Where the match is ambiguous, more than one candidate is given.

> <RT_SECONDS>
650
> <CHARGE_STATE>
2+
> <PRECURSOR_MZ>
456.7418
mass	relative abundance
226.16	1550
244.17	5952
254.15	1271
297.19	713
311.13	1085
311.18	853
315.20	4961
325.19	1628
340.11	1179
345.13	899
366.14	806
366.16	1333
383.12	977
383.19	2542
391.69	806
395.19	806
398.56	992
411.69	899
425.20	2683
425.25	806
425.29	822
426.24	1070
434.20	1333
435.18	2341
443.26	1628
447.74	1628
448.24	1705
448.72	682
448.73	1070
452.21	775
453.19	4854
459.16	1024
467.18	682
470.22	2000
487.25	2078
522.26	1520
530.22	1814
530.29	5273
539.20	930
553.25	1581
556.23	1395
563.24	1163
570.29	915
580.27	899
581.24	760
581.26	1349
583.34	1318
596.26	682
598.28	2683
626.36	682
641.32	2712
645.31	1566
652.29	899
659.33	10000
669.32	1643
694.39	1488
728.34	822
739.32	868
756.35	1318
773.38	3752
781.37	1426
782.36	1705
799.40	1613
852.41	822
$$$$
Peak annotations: 226.16 is a2, 244.17 is y2, 254.15 is b2, 297.19 is y3-18, 315.20 is y3, 366.16 is b3-17, 383.19 is b3, 425.25 is y4-18, 443.26 is y4, 447.74 is precursor-18^2, 448.24 is precursor-18^2 isotope, 452.21 is b4-18, 453.19 is b4-17, 470.22 is b4, 530.29 is y5, 570.29 is a5, 580.27 is b5-18, 581.26 is b5-17, 598.28 is b5, 641.32 is y6-18, 652.29 is b6-17, 659.33 is y6, 669.32 is b6, 756.35 is y7-17, 773.38 is y7
Possible sequences: {"(+26.02)-LNESQAPK": 0.90}
Mods: an acetaldehyde adduct on the N-terminus | Calculated monoisotopic mass: 911.4712 Da | Error: -2.4 ppm | Cleavages seen: 6 of 7 | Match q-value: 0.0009 | Protein match: Immunoglobulin G-binding protein A (spa, P38507) | Precursor neutral mass: 911.469 Da

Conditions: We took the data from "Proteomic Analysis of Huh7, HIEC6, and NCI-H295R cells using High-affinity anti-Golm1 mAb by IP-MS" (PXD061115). The sample derives from Homo sapiens. The sample: strain: HIEC-6; treatment: anti-Golm1 (GP73) antibody pull-down; extract: immunoprecipitation. The digest was prepared with trypsin. Measured on Bruker Daltonics timsTOF series.